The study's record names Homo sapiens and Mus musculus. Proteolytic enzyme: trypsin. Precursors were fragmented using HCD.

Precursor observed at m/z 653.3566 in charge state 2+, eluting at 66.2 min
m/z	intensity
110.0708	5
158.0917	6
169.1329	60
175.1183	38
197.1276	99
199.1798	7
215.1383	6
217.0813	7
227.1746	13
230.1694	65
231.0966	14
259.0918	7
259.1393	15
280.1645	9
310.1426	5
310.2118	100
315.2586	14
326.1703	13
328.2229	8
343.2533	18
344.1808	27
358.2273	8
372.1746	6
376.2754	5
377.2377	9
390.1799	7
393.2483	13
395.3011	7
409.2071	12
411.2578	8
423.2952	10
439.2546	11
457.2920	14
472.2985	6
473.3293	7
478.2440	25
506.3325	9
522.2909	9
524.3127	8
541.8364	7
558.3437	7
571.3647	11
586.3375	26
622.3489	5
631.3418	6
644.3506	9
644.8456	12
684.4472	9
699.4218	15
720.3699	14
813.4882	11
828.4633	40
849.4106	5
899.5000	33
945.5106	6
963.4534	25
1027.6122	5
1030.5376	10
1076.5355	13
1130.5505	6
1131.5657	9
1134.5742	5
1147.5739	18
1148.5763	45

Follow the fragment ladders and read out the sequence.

The neutral mass calculated from the precursor m/z 653.3566 and charge 2+ is 1304.699 Da.

The y series goes from the C-terminus, and its starting value is water plus a proton (19.018):
y1 175.1183: +156.1005 = R
y ion 478.2440: +303.1257 = a gap (could be M(+15.99) + R, in either order)
y ion 720.3699: +242.1259 = a gap (could be E + L/I, in either order)
y ion 849.4106: +129.0407 = E
y ion 963.4534: +114.0428 = N
From the final y ion to the whole peptide (MH+): 342.25 = L/I with the terminal +229.16

For the b series, read from the N-terminus and start from a proton (1.007):
b1 343.2533: +342.2460 = L/I with the terminal +229.16
b2 457.2920: +114.0387 = N
b3 586.3375: +129.0455 = E
b4 699.4218: +113.0843 = L/I
b5 828.4633: +129.0415 = E
b6 899.5000: +71.0367 = A
b7 1030.5376: +131.0376 = M
Gap from the last b ion to MH+ - H2O: 257.16 = a gap (could be R + T, in either order)

Joining the ladders at b 1030.5376 and y 175.1183: 101.06 = T

So the match is [TMT6plex]-LNELEAMTR, and its mass works out to 1304.696 Da. The mass differences alone cannot distinguish L from I.

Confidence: 98%
Fragment ions: 158.0917: y1-NH3, 175.1183: y1, 230.1694: intact tag, 259.1393: y2-NH3, 315.2586: a1, 343.2533: b1, 372.1746: int ELE, 390.1799: y3-NH3, 457.2920: b2, 478.2440: y4, 558.3437: a3, 586.3375: b3, 644.3506: parent-H2O^2, 644.8456: parent-NH3^2, 699.4218: b4, 720.3699: y6, 828.4633: b5, 849.4106: y7, 899.5000: b6, 963.4534: y8, 1030.5376: b7